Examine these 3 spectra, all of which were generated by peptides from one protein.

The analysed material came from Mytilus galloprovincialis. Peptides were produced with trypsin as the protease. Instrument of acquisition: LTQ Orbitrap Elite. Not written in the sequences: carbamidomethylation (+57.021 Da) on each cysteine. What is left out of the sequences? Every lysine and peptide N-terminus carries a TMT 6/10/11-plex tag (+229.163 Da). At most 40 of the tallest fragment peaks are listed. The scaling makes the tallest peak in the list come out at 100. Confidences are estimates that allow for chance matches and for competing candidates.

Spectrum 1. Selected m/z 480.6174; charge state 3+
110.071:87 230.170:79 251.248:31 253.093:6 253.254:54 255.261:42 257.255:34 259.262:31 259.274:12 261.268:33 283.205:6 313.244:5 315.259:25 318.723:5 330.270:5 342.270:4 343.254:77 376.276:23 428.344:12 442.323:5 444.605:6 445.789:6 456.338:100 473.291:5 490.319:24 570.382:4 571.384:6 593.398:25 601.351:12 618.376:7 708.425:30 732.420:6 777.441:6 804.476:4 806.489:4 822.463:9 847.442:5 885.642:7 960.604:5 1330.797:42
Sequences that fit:
  IIHDNQNK (confidence 99%)
Annotation: imm. H (110.071); intact tag (230.170); int. HD (253.093); a1 (315.259); b1 (343.254); y1 (376.276); a2 (428.344); b2 (456.338); y2-NH3 (473.291); y2 (490.319); b3 (593.398); y3-NH3 (601.351); y3 (618.376); b4 (708.425); y4 (732.420); b5 (822.463); y5 (847.442)

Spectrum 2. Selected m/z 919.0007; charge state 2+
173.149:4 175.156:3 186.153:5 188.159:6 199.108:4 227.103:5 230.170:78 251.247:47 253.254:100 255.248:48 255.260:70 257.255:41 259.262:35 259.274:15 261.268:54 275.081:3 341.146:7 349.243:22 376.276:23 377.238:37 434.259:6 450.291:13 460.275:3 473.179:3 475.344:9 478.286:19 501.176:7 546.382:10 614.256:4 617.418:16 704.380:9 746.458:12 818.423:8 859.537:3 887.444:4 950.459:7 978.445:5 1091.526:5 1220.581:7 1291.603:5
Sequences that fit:
  FTPENCIEAAVK (confidence 99%)
Annotation: intact tag (230.170); int. PEN (341.146); a1 (349.243); y1 (376.276); b1 (377.238); a2 (450.291); b2-H2O (460.275); y2 (475.344); b2 (478.286); int. PENC (501.176); y3 (546.382); int. PENCI (614.256); y4 (617.418); b4 (704.380); y5 (746.458); b5 (818.423); y6 (859.537); a6 (950.459); b6 (978.445); b7 (1091.526); b8 (1220.581)

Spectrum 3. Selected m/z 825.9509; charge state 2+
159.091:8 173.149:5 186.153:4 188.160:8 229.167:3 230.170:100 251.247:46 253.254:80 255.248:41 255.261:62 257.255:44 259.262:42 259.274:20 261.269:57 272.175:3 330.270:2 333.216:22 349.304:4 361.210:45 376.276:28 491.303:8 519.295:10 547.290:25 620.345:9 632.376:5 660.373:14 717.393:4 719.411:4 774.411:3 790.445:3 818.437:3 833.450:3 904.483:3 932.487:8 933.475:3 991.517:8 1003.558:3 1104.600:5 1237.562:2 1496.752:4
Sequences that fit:
  MWLGTNVEDK (confidence 99%)
Annotation: imm. W (159.091); intact tag (230.170); a1 (333.216); b1 (361.210); y1 (376.276); y2 (491.303); a2 (519.295); b2 (547.290); y3 (620.345); a3 (632.376); b3 (660.373); b4 (717.393); y4 (719.411); a5 (790.445); b5 (818.437); y5 (833.450); b6 (932.487); y7 (991.517); y8 (1104.600)

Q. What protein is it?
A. Uncharacterized protein (MGAL_10B060904, A0A8B6ECQ5).

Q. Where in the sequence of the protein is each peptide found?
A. FTPENCIEAAVK (270-281), IIHDNQNK (528-535), MWLGTNVEDK (580-589).

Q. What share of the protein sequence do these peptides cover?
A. covered=30; length=1080 residues; coverage=3%